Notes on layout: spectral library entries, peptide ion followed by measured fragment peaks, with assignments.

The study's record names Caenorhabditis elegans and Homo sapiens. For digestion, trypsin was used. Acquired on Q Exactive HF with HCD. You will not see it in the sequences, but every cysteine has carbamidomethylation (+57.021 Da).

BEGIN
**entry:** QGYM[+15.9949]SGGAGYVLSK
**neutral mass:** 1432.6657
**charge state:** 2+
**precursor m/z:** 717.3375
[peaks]
(101.071 160) a1;
(110.071 217);
(120.081 275);
(129.102 575) y1-H2O;
(130.086 387) y1-NH3;
(136.063 150);
(136.075 999) immonium Y;
(138.813 82);
(143.118 103);
(144.452 82);
(146.734 102);
(147.112 747) y1;
(152.056 135);
(159.076 107);
(161.683 84);
(168.076 152) b2-H2O;
(171.112 130);
(175.119 129);
(186.087 225) b2;
(197.128 110);
(201.123 158) int. LS;
(215.139 154);
(216.133 142) y2-H2O;
(229.118 130);
(230.080 173);
(234.144 674) y2;
(235.071 101);
(243.133 480);
(244.165 251);
(260.196 115);
(262.140 179);
(283.144 96);
(294.146 92);
(303.643 482);
(304.128 151);
(328.185 82);
(332.123 334) b3-NH3;
(344.181 110);
(347.228 506) y3;
(349.152 215) b3;
(356.218 364);
(361.208 167);
(371.149 87);
(387.168 123);
(415.167 103);
(417.230 85) y9-H2O++;
(440.713 89);
(446.295 166) y4;
(457.268 121);
(474.292 187);
(475.195 135);
(479.158 162) b4-NH3;
(505.325 91);
(652.402 166);
(653.280 101);
(666.367 152);
(698.347 137);
(794.441 142) y8;
(851.469 248) y9;
(884.428 128);
(938.489 420) y10;
(996.191 89);
(1069.421 118);
(1085.529 115) y11
END
Confidence in the match: 0.99